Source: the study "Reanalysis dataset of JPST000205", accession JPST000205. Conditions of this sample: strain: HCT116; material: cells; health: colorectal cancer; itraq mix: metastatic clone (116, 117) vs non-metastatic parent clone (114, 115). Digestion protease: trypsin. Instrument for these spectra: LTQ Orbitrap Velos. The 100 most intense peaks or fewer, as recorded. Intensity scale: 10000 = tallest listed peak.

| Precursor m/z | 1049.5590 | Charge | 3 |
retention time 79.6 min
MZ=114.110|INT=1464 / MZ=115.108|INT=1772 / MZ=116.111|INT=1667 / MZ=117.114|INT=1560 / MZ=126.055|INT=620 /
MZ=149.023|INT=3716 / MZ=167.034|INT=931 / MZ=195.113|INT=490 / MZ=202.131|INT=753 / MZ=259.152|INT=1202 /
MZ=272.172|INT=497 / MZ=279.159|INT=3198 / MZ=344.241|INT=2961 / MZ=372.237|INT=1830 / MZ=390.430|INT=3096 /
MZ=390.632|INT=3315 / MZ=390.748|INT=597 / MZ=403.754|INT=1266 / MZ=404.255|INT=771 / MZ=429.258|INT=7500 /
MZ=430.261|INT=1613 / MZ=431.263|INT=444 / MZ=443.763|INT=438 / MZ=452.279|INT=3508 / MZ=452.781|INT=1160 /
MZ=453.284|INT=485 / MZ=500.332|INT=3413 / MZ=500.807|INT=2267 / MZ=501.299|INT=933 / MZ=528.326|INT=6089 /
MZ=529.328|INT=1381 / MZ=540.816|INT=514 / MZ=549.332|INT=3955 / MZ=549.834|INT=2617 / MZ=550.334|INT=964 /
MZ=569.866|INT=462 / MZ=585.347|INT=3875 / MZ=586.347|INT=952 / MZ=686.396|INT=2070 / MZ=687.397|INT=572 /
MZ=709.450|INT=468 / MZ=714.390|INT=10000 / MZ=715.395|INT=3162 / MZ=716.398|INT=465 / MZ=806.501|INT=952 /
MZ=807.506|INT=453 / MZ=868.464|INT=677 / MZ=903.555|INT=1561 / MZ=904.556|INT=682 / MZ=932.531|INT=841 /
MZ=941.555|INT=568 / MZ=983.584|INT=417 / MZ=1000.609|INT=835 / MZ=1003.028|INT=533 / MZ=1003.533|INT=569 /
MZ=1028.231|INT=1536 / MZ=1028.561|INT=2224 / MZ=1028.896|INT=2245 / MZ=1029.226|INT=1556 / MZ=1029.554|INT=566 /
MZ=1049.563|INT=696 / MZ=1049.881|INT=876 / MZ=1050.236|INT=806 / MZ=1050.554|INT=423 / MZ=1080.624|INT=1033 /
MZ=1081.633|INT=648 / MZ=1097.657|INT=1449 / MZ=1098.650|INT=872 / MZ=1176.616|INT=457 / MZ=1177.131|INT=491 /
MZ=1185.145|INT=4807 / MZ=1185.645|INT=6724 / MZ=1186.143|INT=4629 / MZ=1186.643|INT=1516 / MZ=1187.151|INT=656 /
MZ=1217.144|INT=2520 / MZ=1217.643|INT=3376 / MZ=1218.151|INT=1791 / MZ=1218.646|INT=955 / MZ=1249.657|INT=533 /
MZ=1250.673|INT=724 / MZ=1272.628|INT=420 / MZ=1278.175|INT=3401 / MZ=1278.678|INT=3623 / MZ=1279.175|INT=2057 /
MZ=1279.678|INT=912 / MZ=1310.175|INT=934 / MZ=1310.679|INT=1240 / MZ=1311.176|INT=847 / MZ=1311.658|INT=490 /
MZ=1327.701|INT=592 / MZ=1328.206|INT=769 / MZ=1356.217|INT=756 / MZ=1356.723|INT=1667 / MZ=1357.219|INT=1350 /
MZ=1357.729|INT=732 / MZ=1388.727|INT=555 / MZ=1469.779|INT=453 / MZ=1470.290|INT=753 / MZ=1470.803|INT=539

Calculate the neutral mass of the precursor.
M = (m/z − 1.00728) × 3 = 3145.655 Da.

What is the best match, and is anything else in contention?
- (+144.10)-GGLGVGEPGPLGGGGSGGPQM(+15.99)GLPPPPPALRPR	confident, 99%

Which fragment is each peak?
b7 = 714.390; b4 = 429.258; y26-CH4SO^2 isotope = 1185.645; b5 = 528.326; y26-CH4SO^2 = 1185.145; y26-CH4SO^2 2nd isotope = 1186.143; y10^2 = 549.332; b6 = 585.347; y28-CH4SO^2 isotope = 1278.678; y8^2 = 452.279; a5 = 500.332; y28-CH4SO^2 = 1278.175; y26^2 isotope = 1217.643; b7 isotope = 715.395; a3 = 344.241; y10^2 isotope = 549.834; y26^2 = 1217.144; y9^2 = 500.807; prec-CH4SO^3 2nd isotope = 1028.896; prec-CH4SO^3 isotope = 1028.561; a7 = 686.396; y28-CH4SO^2 2nd isotope = 1279.175; b3 = 372.237; y26^2 2nd isotope = 1218.151; tag reporter = 115.108; tag reporter = 116.111; b4 isotope = 430.261; y8 = 903.555; tag reporter = 117.114; prec-CH4SO^3 3rd isotope = 1029.226; prec-CH4SO^3 = 1028.231; y26-CH4SO^2 3rd isotope = 1186.643; tag reporter = 114.110; y10 = 1097.657; b5 isotope = 529.328; y7^2 = 403.754; y28^2 isotope = 1310.679; b2 = 259.152; y8^2 isotope = 452.781; y10-NH3 = 1080.624; y10^2 2nd isotope = 550.334; y26^2 3rd isotope = 1218.646; b6 isotope = 586.347; y7 = 806.501; y28^2 = 1310.175; y28-CH4SO^2 3rd isotope = 1279.678; prec^3 isotope = 1049.881; y10 isotope = 1098.650; y28^2 2nd isotope = 1311.176; y9 = 1000.609; y7^2 isotope = 404.255; b1 = 202.131; b14 isotope = 1250.673; prec^3 = 1049.563; y8 isotope = 904.556; b9 = 868.464; y10-NH3 isotope = 1081.633; a7 isotope = 687.397; b14 = 1249.657; y10-NH3^2 = 540.816; y2 = 272.172; y28^2 3rd isotope = 1311.658; PP internal = 195.113; y8^2 2nd isotope = 453.284; y6 = 709.450; b7 2nd isotope = 716.398; y7 isotope = 807.506; b4 2nd isotope = 431.263; y8-NH3^2 = 443.763; y9-NH3 = 983.584

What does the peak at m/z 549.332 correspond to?
The signal at m/z 549.332 is annotated y10^2: the last 10 residues (PPPPPALRPR), charge 2+.